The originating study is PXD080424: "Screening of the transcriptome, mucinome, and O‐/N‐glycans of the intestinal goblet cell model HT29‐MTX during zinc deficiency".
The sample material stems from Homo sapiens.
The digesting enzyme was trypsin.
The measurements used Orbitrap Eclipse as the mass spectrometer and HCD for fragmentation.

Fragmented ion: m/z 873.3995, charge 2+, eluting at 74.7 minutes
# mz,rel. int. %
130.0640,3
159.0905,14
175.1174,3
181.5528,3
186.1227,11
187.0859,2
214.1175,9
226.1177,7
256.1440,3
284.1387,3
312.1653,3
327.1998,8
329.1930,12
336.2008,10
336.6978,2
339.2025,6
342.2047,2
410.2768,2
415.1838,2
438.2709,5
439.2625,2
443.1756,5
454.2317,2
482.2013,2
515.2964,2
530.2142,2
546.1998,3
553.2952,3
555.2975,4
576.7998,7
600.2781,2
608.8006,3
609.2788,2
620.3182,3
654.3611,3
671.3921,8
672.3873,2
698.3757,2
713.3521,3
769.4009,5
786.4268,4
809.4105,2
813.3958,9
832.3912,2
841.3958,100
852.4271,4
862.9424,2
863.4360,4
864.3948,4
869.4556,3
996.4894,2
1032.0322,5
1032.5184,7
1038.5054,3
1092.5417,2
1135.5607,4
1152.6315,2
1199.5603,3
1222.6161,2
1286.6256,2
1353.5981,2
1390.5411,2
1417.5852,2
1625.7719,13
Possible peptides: {"C[Pyro-carbamidomethyl]LWSPWM[Oxidation]DVSRPGR": "30%", "C[Pyro-carbamidomethyl]LWSP[Oxidation]WMDVSRPGR": "5%"}
The doubt is over which residue is modified.
Measured neutral mass: 1744.784 Da
Fragment assignments, taking the likeliest candidate: 175.1174: y1, 329.1930: y3, 671.3921: y6, 786.4268: y7, 608.8006: y10^2+, 443.1756: b3, 530.2142: b4, 1417.5852: b11, 312.1653: y3-NH3, 555.2975: y5-NH3, 654.3611: y6-NH3, 769.4009: y7-NH3, 869.4556: y8-CH4SO, 1199.5603: y10-NH3, 576.7998: y10-CH4SO^2+, 600.2781: y10-NH3^2+, 1353.5981: b11-CH4SO, 415.1838: a3, 841.3958: parent-CH4SO^2+, 864.3948: parent-H2O^2+, 546.1998: int PWM[Oxidation]D, 159.0905: imm W